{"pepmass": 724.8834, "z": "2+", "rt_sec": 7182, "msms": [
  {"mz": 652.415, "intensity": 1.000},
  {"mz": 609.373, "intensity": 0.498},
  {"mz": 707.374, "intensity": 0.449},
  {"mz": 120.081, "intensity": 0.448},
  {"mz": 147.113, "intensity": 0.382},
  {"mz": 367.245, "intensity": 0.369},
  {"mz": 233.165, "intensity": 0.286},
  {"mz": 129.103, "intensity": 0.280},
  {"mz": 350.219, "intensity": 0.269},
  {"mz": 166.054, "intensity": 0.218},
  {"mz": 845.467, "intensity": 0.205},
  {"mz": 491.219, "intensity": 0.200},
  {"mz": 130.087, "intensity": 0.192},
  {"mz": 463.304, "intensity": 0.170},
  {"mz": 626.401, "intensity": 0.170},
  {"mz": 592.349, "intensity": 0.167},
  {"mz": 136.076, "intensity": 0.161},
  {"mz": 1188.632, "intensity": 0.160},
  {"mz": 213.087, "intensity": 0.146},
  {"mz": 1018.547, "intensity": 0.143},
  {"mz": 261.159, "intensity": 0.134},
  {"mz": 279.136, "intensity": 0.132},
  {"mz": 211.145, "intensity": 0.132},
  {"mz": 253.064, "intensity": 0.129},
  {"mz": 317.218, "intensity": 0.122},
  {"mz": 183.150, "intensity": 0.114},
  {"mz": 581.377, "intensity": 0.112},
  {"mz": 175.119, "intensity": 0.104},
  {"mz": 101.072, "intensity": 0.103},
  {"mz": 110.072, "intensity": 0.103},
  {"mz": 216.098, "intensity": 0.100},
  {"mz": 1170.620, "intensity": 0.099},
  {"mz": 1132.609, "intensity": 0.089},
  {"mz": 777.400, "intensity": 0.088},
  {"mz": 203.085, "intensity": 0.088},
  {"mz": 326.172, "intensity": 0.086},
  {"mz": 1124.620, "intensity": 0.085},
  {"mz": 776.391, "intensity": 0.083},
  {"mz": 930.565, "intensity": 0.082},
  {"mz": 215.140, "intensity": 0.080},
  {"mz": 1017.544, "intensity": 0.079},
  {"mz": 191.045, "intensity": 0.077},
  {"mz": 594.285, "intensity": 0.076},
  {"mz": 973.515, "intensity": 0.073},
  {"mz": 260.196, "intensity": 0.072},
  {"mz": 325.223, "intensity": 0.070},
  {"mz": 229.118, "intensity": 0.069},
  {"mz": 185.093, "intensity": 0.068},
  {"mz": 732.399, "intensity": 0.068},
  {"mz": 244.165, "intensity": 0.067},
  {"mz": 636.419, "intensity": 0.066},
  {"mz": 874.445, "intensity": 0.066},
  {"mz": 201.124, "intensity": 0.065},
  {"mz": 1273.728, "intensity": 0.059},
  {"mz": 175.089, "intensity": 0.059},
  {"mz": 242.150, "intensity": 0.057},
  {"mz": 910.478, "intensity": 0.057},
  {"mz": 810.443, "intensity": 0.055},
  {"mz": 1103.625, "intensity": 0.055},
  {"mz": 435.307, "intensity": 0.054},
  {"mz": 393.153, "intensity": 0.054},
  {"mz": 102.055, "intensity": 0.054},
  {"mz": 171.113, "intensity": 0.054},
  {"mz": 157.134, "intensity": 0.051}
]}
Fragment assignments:
166.054	y1 +M[Oxidation]
279.136	y2 +L
491.219	y4 +PD
874.445	y7 +NRI
973.515	y8 +V
261.159	b2 +LF
845.467	b7
1170.620	b10 +IPD
102.055	y1-CH4SO
215.140	y2-CH4SO
810.443	y7-CH4SO
233.165	a2
101.072	immonium Q
120.081	immonium F
Potential peptides: {"LFSQVNRIPDLM[Oxidation]": "75%"}
Precursor neutral mass: 1447.752 Da

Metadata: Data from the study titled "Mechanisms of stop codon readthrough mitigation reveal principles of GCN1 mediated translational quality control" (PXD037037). Organisms in this study: Caenorhabditis elegans and Homo sapiens. Digestion enzyme: trypsin. Measured on Q Exactive HF (HCD).